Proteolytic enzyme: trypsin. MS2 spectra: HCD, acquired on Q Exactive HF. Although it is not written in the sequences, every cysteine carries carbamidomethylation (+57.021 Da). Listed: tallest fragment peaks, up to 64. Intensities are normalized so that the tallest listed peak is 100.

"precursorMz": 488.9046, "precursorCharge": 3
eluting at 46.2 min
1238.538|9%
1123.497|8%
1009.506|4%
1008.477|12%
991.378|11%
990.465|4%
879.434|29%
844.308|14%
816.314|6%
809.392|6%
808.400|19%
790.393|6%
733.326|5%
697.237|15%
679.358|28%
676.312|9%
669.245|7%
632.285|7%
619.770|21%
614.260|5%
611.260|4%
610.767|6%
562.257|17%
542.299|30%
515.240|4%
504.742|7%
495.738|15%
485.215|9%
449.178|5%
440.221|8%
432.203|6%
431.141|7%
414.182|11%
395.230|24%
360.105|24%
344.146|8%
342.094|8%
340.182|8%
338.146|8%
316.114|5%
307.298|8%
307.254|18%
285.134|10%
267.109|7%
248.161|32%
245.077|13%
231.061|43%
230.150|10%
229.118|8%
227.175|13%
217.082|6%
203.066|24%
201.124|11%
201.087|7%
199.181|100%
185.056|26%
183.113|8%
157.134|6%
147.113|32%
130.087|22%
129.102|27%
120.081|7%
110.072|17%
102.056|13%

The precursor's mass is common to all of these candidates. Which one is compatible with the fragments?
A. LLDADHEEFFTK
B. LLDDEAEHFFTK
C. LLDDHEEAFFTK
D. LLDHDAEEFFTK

Candidate B. The b and y ion matches total 10 for A, 17 for B, 12 for C and 10 for D.

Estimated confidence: almost certain
Annotation:
199.181: a2
231.061: DD internal
147.113: y1
248.161: y2
542.299: y4
879.434: y7
679.358: y5
129.102: y1-H2O
203.066: DD-CO internal
360.105: DDE internal
395.230: y3
130.087: y1-NH3
619.770: y10++
808.400: y6
110.072: Imm-H
562.257: y9++
495.738: y8-H2O++
227.175: b2
102.056: Imm-E
245.077: DE internal
1008.477: y8
201.124: LD-CO internal
285.134: HF internal
230.150: y2-H2O
485.215: AEHF internal
676.312: y11++
1238.538: y10
338.146: AEH internal
229.118: LD internal
344.146: LDD internal
340.182: y5++
1123.497: y9
342.094: DDE-H2O internal
440.221: y7++
431.141: DDEA internal
120.081: Imm-F
267.109: EH internal
201.087: EA internal
504.742: y8++
217.082: DE-CO internal
790.393: y6-H2O
610.767: y10-H2O++
432.203: HFF internal
316.114: DEA internal
611.260: y10-NH3++
990.465: y8-H2O